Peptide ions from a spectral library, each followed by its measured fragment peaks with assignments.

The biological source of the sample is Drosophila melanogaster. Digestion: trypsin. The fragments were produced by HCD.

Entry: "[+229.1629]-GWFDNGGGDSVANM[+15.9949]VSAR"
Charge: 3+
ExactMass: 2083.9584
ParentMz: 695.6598
mz: [110.072, 120.081, 136.076, 147.113, 158.093, 159.092, 159.113, 172.072, 175.119, 216.051, 229.142, 230.170, 287.192, 303.083, 333.189, 399.168, 426.234, 432.257, 445.278, 473.275, 529.803, 548.287, 605.387, 620.340, 629.338, 692.419, 700.375, 728.882, 729.384, 735.367, 764.372, 799.445, 810.382, 818.427, 849.411, 886.476, 912.492, 913.495, 1033.568, 1135.503]
intensity: [77, 48, 100, 9, 17, 12, 12, 10, 64, 11, 12, 62, 18, 15, 19, 13, 11, 16, 11, 18, 19, 11, 11, 16, 24, 17, 58, 10, 18, 36, 19, 11, 11, 10, 13, 12, 14, 17, 9, 10]
ion: [null, "F immonium", null, null, "y1-NH3", "W immonium", null, "internal-GGG", "y1", null, null, "whole tag", "b1", null, "y3", null, null, "y4", "a2", "b2", null, null, null, "b3", "y6-CH4SO", null, "y7-CH4SO", null, null, "b4", "y7", "y8-CH4SO", null, null, "b5", "y9-CH4SO", null, null, null, "b9"]
Match confidence: 99%

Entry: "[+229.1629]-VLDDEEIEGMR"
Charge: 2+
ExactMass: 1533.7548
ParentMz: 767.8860
mz: [102.055, 104.053, 106.112, 113.071, 115.087, 116.071, 136.076, 138.596, 158.092, 175.119, 176.160, 188.160, 211.544, 211.547, 211.556, 211.564, 211.570, 229.118, 230.170, 230.176, 243.134, 245.077, 259.093, 288.204, 289.133, 301.243, 329.238, 344.145, 358.229, 363.181, 374.119, 376.275, 557.352, 605.308, 672.377, 685.409, 801.418, 863.394, 902.466, 930.461]
intensity: [17, 11, 13, 8, 12, 8, 10, 8, 28, 53, 9, 11, 13, 14, 8, 33, 18, 11, 100, 7, 9, 12, 9, 7, 7, 21, 20, 8, 8, 29, 13, 10, 8, 8, 26, 11, 14, 16, 14, 18]
ion: ["E immonium", "M immonium", null, null, null, null, null, null, "y1-NH3", "y1", null, null, null, null, null, null, null, null, "whole tag", null, null, null, null, null, "y2-NH3", "a1", "b1", "internal-LDD", null, "y3", "internal-DEE", null, "b3", "y5", "b4", null, "b5", "y7", "a6", "b6"]
Match confidence: 99%